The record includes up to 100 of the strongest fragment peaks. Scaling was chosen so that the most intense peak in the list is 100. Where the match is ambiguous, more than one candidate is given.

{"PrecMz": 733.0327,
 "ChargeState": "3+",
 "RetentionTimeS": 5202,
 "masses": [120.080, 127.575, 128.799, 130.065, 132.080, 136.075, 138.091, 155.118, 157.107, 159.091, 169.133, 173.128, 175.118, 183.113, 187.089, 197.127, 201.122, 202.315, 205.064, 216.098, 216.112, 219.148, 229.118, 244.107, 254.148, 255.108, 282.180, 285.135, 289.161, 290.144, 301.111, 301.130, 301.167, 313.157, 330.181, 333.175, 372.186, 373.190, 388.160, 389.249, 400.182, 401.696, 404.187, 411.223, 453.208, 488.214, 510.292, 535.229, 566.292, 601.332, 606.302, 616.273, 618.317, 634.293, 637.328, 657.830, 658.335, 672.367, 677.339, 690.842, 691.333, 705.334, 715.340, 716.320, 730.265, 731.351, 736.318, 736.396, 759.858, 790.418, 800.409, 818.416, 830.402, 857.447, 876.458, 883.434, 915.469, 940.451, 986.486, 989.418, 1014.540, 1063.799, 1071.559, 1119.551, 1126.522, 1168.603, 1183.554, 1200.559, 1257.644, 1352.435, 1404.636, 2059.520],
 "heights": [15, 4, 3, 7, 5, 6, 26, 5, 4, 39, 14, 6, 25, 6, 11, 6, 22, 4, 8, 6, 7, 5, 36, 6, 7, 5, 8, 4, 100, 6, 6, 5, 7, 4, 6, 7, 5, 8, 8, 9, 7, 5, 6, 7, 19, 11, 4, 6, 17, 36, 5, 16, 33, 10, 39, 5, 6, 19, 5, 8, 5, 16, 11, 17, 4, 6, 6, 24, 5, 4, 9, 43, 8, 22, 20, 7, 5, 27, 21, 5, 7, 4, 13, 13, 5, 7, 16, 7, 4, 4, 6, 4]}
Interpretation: YSHFVALPVGWGM(+15.99)VAIYDR
Posterior probability: 99%
Mods: oxidation on M13
Calculated monoisotopic mass: 2196.0826 Da
Explained intensity: 42%
Bond coverage: 16 of 18
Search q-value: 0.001
Specificity: one end was not made by the enzyme
Order not fixed by the main ion series: Y1-H3
Peak assignments: 120.080 (imm(F)), 136.075 (imm(Y)), 157.107 (y1-H2O), 159.091 (imm(W)), 175.118 (y1), 254.148 (int. PVG), 282.180 (int. ALP), 290.144 (y2), 301.130 (int. GWG), 388.160 (b3), 453.208 (y3), 535.229 (b4), 566.292 (y4), 606.302 (a5), 634.293 (b5), 637.328 (y5), 657.830 (b12^2+), 658.335 (b12^2+ iso1), 677.339 (a6), 705.334 (b6), 731.351 (b13^2+), 736.396 (y6), 790.418 (a7), 800.409 (b7-H2O), 818.416 (b7), 876.458 (y8-CH4SO), 883.434 (y7), 915.469 (b8), 940.451 (y8), 1014.540 (b9), 1071.559 (b10), 1119.551 (y10-CH4SO), 1126.522 (y9), 1183.554 (y10), 1257.644 (b11)

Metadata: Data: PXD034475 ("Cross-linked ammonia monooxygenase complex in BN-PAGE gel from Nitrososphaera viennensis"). Organism of origin: Nitrososphaera viennensis EN76. Conditions of this sample: strain: EN76; material: membrane protein complex (ammonia monooxygenase band); treatment: DSSO cross-linking; medium: freshwater medium with ammonium chloride and pyruvate, continuous culture; extract: DDM membrane extract, BN-PAGE band 7. Protein digestion was performed with trypsin. Setup: Q Exactive HF, HCD.